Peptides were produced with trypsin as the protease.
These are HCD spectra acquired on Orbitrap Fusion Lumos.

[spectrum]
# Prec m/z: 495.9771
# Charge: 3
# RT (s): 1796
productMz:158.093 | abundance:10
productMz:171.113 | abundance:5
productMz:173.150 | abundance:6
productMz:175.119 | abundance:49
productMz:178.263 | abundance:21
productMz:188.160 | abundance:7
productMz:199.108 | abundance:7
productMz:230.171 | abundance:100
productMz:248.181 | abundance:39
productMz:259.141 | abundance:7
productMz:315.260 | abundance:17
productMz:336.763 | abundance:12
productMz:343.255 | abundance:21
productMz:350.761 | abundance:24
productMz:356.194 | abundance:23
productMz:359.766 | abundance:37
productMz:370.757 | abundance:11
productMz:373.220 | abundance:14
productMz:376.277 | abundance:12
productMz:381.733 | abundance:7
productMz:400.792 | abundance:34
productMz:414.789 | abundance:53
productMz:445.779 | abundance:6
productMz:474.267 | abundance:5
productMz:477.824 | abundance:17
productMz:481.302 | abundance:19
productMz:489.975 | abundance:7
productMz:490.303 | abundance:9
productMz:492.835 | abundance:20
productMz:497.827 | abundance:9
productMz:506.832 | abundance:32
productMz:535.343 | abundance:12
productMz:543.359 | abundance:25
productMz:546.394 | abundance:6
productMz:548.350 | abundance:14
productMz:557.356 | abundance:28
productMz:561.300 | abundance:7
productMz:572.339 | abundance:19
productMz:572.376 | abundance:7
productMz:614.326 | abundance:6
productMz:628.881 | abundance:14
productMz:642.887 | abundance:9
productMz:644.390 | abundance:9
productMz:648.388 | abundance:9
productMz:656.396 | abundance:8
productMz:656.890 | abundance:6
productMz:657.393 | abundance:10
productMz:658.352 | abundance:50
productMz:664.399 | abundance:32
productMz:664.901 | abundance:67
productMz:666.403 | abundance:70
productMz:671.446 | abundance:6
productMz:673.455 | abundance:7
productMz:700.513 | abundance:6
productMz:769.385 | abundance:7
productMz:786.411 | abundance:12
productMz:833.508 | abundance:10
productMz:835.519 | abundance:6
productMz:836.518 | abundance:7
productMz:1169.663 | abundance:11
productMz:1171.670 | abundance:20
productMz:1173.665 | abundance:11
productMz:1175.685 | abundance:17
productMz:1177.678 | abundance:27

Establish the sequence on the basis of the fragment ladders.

The precursor appears at m/z 495.9771 with charge 3+; its neutral mass is 1484.909 Da.

Beginning at water plus a proton (19.018), read the y ions from the C-terminus:
y1 175.119: +156.101 = R
y3 373.220: +198.101 = a gap that may be P + T (this step gives no order)
y4 474.267: +101.047 = T
y5 561.300: +87.033 = S
y6 658.352: +97.052 = P
y7 786.411: +128.059 = Q
Between the last y ion and the whole peptide (MH+): 699.51 = a gap that may be K(+229.16) + L/I, after taking off the terminal +229.16 (this step gives no order)

b ladder (N-terminus first), start = proton (1.007):
b1 343.255: +342.248 = L/I with the terminal +229.16
b2 700.513: +357.258 = K(+229.16)

These steps get as far as (+229.16)-LK(+229.16)QPST<198.101>R, leaving the gaps open. Mass does not tell L from I, so L stands for either.

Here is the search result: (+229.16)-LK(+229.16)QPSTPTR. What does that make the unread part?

The gap of 198.101 is PT, calculated 198.100.
Calculated mass 1484.908 Da; observed 1484.909 Da.

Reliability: confident
Peak labels: {"y(1)-17": 158.093, "y(1)": 175.119, "intact tag": 230.171, "y(2)-17": 259.141, "a(1)": 315.260, "b(1)": 343.255, "b(2)^2": 350.761, "y(3)-17": 356.194, "y(3)": 373.220, "b(3)^2": 414.789, "y(4)": 474.267, "precursor-18^3": 489.975, "precursor-17^3": 490.303, "b(5)-18^2": 497.827, "b(5)^2": 506.832, "b(6)-18^2": 548.350, "b(6)^2": 557.356, "y(5)": 561.300, "y(8)^2": 572.339, "y(6)": 658.352, "b(2)": 700.513, "y(7)-17": 769.385, "y(7)": 786.411}